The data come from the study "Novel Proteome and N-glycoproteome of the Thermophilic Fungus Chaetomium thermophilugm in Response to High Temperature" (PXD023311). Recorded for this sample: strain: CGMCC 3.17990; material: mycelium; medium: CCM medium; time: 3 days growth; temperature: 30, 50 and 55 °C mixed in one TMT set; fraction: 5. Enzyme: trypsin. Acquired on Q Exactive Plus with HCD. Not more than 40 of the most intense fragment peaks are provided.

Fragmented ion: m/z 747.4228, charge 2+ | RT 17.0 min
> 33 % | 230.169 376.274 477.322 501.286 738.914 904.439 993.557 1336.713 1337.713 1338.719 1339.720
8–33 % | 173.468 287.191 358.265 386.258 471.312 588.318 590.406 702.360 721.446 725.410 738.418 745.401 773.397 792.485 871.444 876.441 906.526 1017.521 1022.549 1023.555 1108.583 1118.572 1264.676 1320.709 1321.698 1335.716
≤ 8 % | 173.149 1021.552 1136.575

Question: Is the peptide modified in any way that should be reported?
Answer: Yes. Present: a TMT 6/10/11-plex tag on the N-terminus and a TMT 6/10/11-plex tag on K10.

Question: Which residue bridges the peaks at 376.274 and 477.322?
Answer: A residue mass of 101.048, that of threonine (T), matches the observed gap of 101.048.

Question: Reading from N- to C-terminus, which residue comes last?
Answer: K, lysine.

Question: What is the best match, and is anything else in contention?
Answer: (+229.16)-GVDSNAMITK(+229.16) (prob. 99%)

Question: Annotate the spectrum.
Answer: 230.169: whole tag | 287.191: b1 | 358.265: a2 | 376.274: y1 | 386.258: b2 | 477.322: y2 | 501.286: b3 | 588.318: b4 | 590.406: y3 | 702.360: b5 | 721.446: y4 | 738.418: prec-18^2 | 738.914: prec-17^2 | 745.401: a6 | 773.397: b6 | 792.485: y5 | 876.441: a7 | 904.439: b7 | 906.526: y6 | 993.557: y7 | 1017.521: b8 | 1108.583: y8 | 1118.572: b9

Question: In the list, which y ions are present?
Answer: y1, y2, y3, y4, y5, y6, y7 and y8.

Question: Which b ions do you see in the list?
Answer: b1, b2, b3, b4, b5, b6, b7, b8 and b9.

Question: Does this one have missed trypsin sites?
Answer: Missed sites: 0.